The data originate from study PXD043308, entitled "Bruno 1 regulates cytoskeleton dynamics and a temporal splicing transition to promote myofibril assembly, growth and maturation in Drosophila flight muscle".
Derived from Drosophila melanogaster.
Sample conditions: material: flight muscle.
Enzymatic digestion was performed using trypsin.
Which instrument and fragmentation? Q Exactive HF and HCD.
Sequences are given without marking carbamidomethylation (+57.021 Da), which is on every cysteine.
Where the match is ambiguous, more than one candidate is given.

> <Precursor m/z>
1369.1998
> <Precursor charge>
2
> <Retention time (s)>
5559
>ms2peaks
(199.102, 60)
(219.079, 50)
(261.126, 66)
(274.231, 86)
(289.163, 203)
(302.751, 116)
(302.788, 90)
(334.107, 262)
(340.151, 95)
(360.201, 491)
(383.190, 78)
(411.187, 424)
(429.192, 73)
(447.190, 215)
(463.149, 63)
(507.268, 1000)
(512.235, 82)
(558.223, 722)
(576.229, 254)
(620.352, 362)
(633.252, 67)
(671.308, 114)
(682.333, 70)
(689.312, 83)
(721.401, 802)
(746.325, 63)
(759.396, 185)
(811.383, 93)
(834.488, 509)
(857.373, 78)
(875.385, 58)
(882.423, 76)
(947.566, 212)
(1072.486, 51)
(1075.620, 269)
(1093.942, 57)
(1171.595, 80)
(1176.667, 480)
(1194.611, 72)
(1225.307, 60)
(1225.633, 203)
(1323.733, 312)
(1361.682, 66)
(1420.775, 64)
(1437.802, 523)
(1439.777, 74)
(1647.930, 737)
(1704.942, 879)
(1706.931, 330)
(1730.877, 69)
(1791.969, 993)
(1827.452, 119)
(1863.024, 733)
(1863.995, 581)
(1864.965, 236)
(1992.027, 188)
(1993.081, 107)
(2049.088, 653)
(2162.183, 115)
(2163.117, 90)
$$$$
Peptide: ELDAM[Oxidation]LGEASGPINFTQLLTLFANR (very strong)
Mods: oxidation on M5; Elemental formula: C121H193N31O39S; Precursor mass error: +2.1 ppm; Explained intensity: 80%; Measured neutral mass: 2736.385 Da; Order taken from the database: E1-A4, P12-I13, N24-R25
Explained peaks: 507.27 = y4, 1791.97 = y16, 1704.94 = y15, 721.40 = y6, 1647.93 = y14, 1863.02 = y17, 558.22 = b5-H2O, 2049.09 = y19, 1437.80 = y12, 834.49 = y7, 360.20 = y3, 1176.67 = y10, 411.19 = b4-H2O, 620.35 = y5, 1323.73 = y11, 1075.62 = y9, 334.11 = int(DAM[Oxidation]), 576.23 = b5, 447.19 = int(LDAM[Oxidation]), 947.57 = y8, 289.16 = y2, 1992.03 = y18, 2162.18 = y20, 671.31 = b6-H2O, 340.15 = b3-H2O, 811.38 = b8-CH4SO, 689.31 = b6, 512.24 = b5-CH4SO, 857.37 = b8-H2O, 882.42 = b9-CH4SO, 429.19 = b4, 261.13 = int(M[Oxidation]L), 1420.78 = y12-NH3, 746.33 = b7, 875.39 = b8, 219.08 = int(AM[Oxidation])